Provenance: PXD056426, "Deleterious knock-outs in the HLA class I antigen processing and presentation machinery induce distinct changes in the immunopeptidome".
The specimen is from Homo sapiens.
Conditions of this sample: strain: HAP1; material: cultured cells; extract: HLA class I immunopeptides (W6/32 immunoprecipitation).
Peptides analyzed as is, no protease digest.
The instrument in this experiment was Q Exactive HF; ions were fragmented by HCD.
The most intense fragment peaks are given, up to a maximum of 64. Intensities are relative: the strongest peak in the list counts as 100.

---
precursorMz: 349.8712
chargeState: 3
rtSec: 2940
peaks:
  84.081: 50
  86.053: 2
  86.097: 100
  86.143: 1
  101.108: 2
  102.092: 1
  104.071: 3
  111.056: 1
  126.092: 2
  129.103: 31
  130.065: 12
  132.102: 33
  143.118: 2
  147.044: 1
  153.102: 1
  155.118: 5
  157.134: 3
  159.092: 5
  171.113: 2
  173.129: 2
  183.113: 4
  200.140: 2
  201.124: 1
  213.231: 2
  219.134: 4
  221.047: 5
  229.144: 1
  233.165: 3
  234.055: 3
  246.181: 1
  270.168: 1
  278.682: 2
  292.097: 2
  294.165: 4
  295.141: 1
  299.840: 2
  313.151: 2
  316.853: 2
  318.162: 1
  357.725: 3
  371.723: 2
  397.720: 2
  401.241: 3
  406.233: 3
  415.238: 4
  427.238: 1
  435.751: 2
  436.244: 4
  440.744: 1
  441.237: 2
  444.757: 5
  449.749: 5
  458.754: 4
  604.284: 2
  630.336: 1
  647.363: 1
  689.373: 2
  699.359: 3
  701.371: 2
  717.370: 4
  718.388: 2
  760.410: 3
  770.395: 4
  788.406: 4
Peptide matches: {"KAISRWSSL": 0.99}
Modified residues: none | Elemental formula: C47H78N14O13 | Calculated monoisotopic mass: 1046.5873 Da | Precursor neutral mass: 1046.592 Da
Peak labels:
m/z 132.102: y1
m/z 219.134: y2
m/z 200.140: b2
m/z 278.682: b5²⁺
m/z 371.723: b6²⁺
m/z 415.238: b7²⁺
m/z 458.754: b8²⁺
m/z 201.124: y2-H2O
m/z 630.336: y5-H2O
m/z 717.370: y6-H2O
m/z 183.113: b2-NH3
m/z 270.168: b5-NH3²⁺
m/z 406.233: b7-H2O²⁺
m/z 449.749: b8-H2O²⁺
m/z 101.108: a1
m/z 84.081: immonium K-NH3
m/z 86.097: immonium L/I
m/z 159.092: immonium W